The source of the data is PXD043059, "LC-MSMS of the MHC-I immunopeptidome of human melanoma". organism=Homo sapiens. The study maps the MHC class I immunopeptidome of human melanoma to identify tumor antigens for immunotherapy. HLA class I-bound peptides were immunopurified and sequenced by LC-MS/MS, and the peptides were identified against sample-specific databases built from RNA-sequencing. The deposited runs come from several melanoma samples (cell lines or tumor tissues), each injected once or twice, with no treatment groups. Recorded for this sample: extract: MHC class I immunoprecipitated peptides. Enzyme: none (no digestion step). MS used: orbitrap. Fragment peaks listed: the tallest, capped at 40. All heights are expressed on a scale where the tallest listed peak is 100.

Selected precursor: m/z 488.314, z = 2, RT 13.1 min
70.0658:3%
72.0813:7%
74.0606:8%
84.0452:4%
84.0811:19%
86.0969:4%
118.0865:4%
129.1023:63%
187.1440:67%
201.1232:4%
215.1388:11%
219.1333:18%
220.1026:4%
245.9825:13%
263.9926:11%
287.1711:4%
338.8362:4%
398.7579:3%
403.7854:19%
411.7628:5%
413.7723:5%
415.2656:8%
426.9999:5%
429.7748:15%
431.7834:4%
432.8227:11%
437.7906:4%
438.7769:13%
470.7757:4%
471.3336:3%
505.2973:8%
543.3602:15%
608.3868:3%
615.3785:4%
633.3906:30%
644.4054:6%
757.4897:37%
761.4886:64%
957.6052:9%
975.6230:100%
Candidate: TLKKTGKTV
Assignment confidence: 99%
Not ruled out: none close
Monoisotopic mass: 974.6124 Da
Share of listed intensity explained: 67%
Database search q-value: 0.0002
Protein: Copper transport protein ATOX1 (ATOX1, O00244)
Organism: Homo sapiens
Order taken from the database: T5-K7
Assigned peaks: 118.0865 y1; 219.1333 y2; 505.2973 y5; 633.3906 y6; 761.4886 y7; 437.7906 y8 2+; 215.1388 b2; 471.3336 b4; 757.4897 b7; 429.7748 b8 2+; 201.1232 y2-H2O; 615.3785 y6-H2O; 74.0606 a1; 187.1440 a2; 975.6230 prec; 287.1711 int KTG; 415.2656 int KKTG; 72.0813 imm(V); 84.0811 imm(K-NH3); 86.0969 imm(L/I)